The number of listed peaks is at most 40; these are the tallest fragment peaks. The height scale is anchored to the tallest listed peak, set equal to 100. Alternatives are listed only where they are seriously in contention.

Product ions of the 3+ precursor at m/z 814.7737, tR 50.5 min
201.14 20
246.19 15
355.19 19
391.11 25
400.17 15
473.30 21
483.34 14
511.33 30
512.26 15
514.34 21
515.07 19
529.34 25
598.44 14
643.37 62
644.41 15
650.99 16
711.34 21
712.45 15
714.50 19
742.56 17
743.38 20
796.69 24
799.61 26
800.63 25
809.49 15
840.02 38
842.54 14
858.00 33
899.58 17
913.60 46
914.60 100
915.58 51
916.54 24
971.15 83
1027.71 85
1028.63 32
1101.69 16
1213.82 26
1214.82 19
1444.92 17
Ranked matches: {"EVSNVSIIGVGSSGELDGVGLNIVK": "99%"}
Bond coverage: 14 of 24
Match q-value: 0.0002
Protein match: Probable pectate lyase C (Ccel_2243, B8I4T1)
Location: 99-123
Species: Ruminiclostridium cellulolyticum
Neutral mass: 2441.299 Da
Order not shown by the fragments: E1-V5, G11-S12, G14-E15, G20-L21, N22-I23, V24-K25
Peak labels:
246.19,y2
473.30,y4
643.37,y6
742.56,y7
799.61,y8
914.60,y9
1027.71,y10
514.34,y10++
1213.82,y12
650.99,y13++
1444.92,y15
913.60,y19++
529.34,b5
842.54,b8
899.58,b9
511.33,b5-H2O
711.34,b7-H2O
201.14,a2
598.44,b6-H2O or y12-H2O++
644.41,y6 isotope
915.58,y9 isotope
1028.63,y10 isotope
1214.82,y12 isotope

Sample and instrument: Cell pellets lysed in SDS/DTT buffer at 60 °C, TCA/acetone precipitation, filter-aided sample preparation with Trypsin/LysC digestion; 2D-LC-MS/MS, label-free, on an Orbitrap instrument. The protease used was trypsin. The mass spectrometer used was LTQ Orbitrap Elite, with HCD as the fragmentation method. Fragment masses are of low resolution, good to about 0.5 m/z.